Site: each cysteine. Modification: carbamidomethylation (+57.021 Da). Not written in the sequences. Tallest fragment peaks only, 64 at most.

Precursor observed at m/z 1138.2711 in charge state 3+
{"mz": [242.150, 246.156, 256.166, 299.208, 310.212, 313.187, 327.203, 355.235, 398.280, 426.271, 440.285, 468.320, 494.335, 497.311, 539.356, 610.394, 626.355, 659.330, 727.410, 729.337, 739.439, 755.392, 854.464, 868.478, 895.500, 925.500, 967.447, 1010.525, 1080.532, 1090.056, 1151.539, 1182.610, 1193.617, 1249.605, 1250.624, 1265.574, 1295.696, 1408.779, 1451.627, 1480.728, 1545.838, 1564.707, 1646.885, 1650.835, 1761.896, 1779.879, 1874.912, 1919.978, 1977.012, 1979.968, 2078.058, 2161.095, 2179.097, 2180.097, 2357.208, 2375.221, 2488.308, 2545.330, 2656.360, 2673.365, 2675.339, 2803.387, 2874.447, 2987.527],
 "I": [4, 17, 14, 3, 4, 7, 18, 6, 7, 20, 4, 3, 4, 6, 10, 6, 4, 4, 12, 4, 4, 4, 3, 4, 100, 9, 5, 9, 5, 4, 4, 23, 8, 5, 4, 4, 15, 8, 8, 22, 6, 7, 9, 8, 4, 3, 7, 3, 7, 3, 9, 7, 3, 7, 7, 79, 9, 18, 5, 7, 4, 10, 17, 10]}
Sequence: ALAAVLAEEGLPVTTGGTDTHLITADPAPLGVDAR 99%
Elemental formula: C149H246N40O51; Calculated monoisotopic mass: 3411.7886 Da; Mass error: +0.9 ppm; Bond coverage: 22 of 34; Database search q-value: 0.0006; Protein match: Serine hydroxymethyltransferase (glyA2, A0ABY3YZ39); Position in protein: 328-362; Neutral mass: 3411.791 Da; Order taken from the database: A1-A3, P12-V13, G17-D19, T24-A25, P27-A28, P29-D33, A34-R35
Ion assignments: 895.500 is y9, 2375.221 is y24, 1182.610 is y12, 426.271 is b5, 2545.330 is y26, 327.203 is b4, 2874.447 is y29, 246.156 is y2, 1295.696 is y13, 256.166 is b3, 727.410 is y7, 2987.527 is y30, 539.356 is b6, 1010.525 is y10, 2488.308 is y25, 2078.058 is y21, 925.500 is b10, 1646.885 is y16, 1408.779 is y14, 2161.095 is y22-H2O, 2357.208 is y24-H2O, 2180.097 is y22 isotope, 1977.012 is y20, 355.235 is int. LAAV, 1545.838 is y15, 610.394 is b7, 2656.360 is y27-H2O, 310.212 is int. LPV, 242.150 is int. AAV, 739.439 is b8, 868.478 is b9, 1090.056 is y22^2+, 1919.978 is y19, 299.208 is a4, 2179.097 is y22

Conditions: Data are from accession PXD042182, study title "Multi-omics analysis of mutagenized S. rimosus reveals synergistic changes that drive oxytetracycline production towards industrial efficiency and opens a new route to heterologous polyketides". Origin (species): Streptomyces rimosus subsp. rimosus. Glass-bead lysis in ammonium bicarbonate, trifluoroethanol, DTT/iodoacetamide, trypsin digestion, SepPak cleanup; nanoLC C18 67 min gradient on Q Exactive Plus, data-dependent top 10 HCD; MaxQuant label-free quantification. Sample conditions: material: cells. Protease used: trypsin. Fragment m/z values are singly charged equivalents where a charge could be assigned, and as recorded otherwise.